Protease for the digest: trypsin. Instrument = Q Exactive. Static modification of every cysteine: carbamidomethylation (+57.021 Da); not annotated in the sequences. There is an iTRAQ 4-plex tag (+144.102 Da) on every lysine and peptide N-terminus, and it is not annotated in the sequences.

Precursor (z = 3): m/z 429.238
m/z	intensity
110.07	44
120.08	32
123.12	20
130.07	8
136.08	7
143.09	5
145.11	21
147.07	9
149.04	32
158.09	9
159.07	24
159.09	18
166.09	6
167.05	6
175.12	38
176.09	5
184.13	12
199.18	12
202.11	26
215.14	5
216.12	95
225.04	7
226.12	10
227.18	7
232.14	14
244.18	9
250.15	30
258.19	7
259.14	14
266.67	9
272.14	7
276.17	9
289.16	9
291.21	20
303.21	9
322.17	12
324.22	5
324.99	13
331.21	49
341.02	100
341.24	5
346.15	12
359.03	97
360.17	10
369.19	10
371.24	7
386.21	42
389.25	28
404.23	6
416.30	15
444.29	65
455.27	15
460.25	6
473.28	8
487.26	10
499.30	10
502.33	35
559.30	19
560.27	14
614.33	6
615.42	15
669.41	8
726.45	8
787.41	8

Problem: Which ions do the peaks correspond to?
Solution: y1 +R at 175.12; y2 +N at 289.16; y3 +P at 386.21; y4 +L at 499.30; y4^2+ at 250.15; y5 +D at 614.33; b1 +V at 244.18; b3 +WE at 559.30; b5 +LD at 787.41; y1-17 at 158.09; y2-17 at 272.14; y3-17 at 369.19; imm. W at 159.09; tag ion at 145.11

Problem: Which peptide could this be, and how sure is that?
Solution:
  VWELDLPNR (0.99)

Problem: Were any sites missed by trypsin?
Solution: No missed cleavages.

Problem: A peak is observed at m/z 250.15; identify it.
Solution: The m/z 250.15 peak is y4^2+, meaning the last 4 residues (LPNR), charge 2+.

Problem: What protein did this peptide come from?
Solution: Cilia- and flagella-associated protein 52 (Cfap52, Q5F201), residues 184 to 192.